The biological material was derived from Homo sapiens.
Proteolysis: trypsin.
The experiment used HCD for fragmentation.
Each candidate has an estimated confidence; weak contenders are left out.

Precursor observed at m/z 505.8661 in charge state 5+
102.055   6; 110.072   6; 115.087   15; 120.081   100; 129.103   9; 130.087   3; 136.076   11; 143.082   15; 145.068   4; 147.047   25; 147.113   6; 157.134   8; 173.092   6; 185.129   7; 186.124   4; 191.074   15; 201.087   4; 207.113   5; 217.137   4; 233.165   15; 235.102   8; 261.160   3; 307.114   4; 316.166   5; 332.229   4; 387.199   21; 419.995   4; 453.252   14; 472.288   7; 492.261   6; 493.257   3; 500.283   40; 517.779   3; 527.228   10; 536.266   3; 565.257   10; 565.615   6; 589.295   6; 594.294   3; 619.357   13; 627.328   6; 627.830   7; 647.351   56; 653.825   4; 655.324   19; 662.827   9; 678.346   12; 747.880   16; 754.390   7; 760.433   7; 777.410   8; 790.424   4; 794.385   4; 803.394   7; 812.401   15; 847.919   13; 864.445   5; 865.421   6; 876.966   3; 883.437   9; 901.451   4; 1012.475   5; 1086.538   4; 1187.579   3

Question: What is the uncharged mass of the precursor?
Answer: M = (m/z − 1.00728) × 5 = 2524.294 Da.

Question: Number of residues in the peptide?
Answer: A total of 22 residues.

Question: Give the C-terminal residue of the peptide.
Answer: K, lysine.

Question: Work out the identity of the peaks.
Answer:
- 120.08: Imm-F
- 647.35: b_5
- 500.28: b_4
- 387.20: b_3
- 655.32: y_5
- 747.88: y_13++
- 233.17: int. LF-CO
- 143.08: int. AA
- 115.09: int. AA-CO
- 812.40: y_14++
- 847.92: y_15++
- 619.36: a_5
- 136.08: Imm-Y
- 883.44: y_16++
- 662.83: y_11++
- 129.10: y_1-H2O
- 157.13: int. IA-CO
- 754.39: y_6
- 472.29: a_4
- 185.13: int. IA
- 803.39: y_14-H2O++
- 760.43: b_6
- 589.30: y_16+++
- 110.07: Imm-H
- 565.62: y_15+++
- 173.09: int. AE-CO
- 102.06: Imm-E
- 147.11: y_1
- 492.26: y_4
- 186.12: int. GK
- 1086.54: y_9
- 653.83: y_11-H2O++
- 201.09: int. AE
- 332.23: y_3
- 1187.58: y_10
- 261.16: int. LF
- 130.09: y_1-NH3
- 594.29: y_10++

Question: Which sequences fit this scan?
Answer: RTELFIAAEGIHTGQFVYC[Carbamidomethyl]GKK
Estimated probability: 0.99

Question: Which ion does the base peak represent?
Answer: m/z 120.081 represents Imm-F, namely the immonium ion of phenylalanine.

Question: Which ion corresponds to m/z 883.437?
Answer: The peak at m/z 883.437 comes from y_16++, that is, the last 16 residues (AAEGIHTGQFVYCGKK), charge 2+.

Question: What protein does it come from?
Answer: Large ribosomal subunit protein uL2 (RPL8, P62917), residues 72 to 93.

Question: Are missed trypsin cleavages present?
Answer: Yes, 2: after R1 and K21.